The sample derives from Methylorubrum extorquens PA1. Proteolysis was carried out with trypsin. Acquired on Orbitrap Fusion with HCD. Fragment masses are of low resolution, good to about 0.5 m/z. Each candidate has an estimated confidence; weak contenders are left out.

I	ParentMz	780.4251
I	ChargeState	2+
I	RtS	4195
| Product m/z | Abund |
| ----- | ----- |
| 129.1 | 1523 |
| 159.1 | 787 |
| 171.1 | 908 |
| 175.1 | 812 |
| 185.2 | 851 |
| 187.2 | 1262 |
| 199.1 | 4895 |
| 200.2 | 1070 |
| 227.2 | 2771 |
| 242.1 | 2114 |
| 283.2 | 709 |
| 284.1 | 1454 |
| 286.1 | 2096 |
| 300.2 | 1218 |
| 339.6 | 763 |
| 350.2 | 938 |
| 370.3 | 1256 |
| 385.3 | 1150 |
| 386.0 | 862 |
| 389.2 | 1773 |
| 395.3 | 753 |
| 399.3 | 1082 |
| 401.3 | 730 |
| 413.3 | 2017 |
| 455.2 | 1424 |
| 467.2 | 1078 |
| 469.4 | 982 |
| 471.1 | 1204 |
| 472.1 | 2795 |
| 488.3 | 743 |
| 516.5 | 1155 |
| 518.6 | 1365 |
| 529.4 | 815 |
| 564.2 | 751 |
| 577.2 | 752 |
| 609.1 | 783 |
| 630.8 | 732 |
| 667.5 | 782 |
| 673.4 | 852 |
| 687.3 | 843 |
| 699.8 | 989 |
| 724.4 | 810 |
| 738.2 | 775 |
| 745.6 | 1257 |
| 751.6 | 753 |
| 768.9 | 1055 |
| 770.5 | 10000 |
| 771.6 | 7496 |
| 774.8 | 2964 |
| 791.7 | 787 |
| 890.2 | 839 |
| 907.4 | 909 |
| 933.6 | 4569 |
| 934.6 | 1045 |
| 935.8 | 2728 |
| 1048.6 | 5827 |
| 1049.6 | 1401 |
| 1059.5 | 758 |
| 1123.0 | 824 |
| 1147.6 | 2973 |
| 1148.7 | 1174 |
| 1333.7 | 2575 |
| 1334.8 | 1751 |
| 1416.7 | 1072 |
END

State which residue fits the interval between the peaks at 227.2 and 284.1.
The gap is 56.9, which matches glycine (G), residue mass 57.0.

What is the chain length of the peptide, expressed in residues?
Length: 14 residues.

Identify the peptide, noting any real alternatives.
LLGEVDYPNAVTLR, confident

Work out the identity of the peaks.
175.1 y1 | 199.1 a2 | 227.2 b2 | 284.1 b3 | 385.3 a4 | 386.0 y7(2+) | 389.2 y3 | 395.3 b4-H2O | 413.3 b4 | 467.2 y8(2+) | 488.3 y4 | 667.5 y12(2+) | 673.4 y6 | 724.4 y13(2+) | 770.5 y7 | 933.6 y8 | 934.6 y8 M+1 | 1048.6 y9 | 1049.6 y9 M+1 | 1147.6 y10 | 1148.7 y10 M+1 | 1333.7 y12 | 1334.8 y12 M+1